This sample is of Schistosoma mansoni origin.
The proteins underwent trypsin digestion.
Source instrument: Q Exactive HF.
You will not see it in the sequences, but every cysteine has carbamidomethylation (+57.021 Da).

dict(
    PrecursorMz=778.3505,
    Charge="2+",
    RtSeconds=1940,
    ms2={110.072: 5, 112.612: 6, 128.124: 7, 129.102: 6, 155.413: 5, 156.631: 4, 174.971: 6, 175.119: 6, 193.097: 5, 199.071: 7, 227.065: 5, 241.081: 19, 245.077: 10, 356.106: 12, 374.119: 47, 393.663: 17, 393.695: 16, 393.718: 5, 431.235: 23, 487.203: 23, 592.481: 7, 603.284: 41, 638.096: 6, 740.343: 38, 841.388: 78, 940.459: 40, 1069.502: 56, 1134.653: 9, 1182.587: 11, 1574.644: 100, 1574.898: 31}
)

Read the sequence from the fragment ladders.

The 2+ precursor ion, m/z 778.3505, has neutral mass 1554.686 Da.

y fragments, read from the C-terminus, starting with one water and one proton (19.018):
y1 175.119: +156.101 = R
y3 431.235: +256.116 = possibly Q + Q
y5 603.284: +172.049 = a gap (could be D + G, in either order)
y6 740.343: +137.059 = H
y7 841.388: +101.045 = T
y8 940.459: +99.071 = V
y9 1069.502: +129.043 = E
y10 1182.587: +113.085 = L/I
The last y ion falls 373.11 short of MH+, which corresponds to residues left unassigned

b series from the N-terminal end, starting value H+ (1.007):
b? 374.119: +373.112 = residues left unassigned
b? 487.203: +113.084 = L/I

These steps get as far as [gap 373.112]LEVTH[gap 172.049][gap 256.116]R, leaving the gaps open. Mass does not tell L from I, so L stands for either.

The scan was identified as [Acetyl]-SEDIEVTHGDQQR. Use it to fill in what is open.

- [Acetyl]-SED: calculated 373.112, observed 373.112
- GD: calculated 172.048, observed 172.049
- QQ: calculated 256.117, observed 256.116
The peptide's calculated mass is 1554.691 Da.

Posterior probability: 99%
Fragment assignments: 110.072 is H immonium, 175.119 is y(1)+, 227.065 is internal-ED-H2O, 241.081 is b(2)-H2O+, 245.077 is internal-ED, 356.106 is b(3)-H2O+, 374.119 is b(3)+, 431.235 is y(3)+, 487.203 is b(4)+, 603.284 is y(5)+, 740.343 is y(6)+, 841.388 is y(7)+, 940.459 is y(8)+, 1069.502 is y(9)+, 1182.587 is y(10)+